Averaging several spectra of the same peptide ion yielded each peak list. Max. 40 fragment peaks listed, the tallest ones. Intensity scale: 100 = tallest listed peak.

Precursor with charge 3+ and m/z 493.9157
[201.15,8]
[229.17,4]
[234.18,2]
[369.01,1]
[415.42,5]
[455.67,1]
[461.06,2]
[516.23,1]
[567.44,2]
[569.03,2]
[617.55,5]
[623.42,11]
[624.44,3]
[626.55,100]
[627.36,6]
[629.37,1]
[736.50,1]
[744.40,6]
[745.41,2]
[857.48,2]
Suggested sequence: DIDREDIEFISK (0.99)
Calculated mass: 1478.7253 Da
Matched intensity: 89%
Cleavages seen: 6 of 11
Order taken from the database: D1-I2, R4-E5, E8-I10, S11-K12
Explained peaks: y10 2+ = 626.55, y5 = 623.42, a2 = 201.15, b6 = 744.40, y10-H2O 2+ = 617.55, b2 = 229.17, y5 iso1 = 624.44, y2 = 234.18, y9 2+ = 569.03, b7 = 857.48, b6 iso1 = 745.41, y6 = 736.50, b5 = 629.37

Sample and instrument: Species: Plasmodium falciparum. The data were collected using CID fragmentation. Fragments were measured at unit resolution, so match them within 0.5 m/z.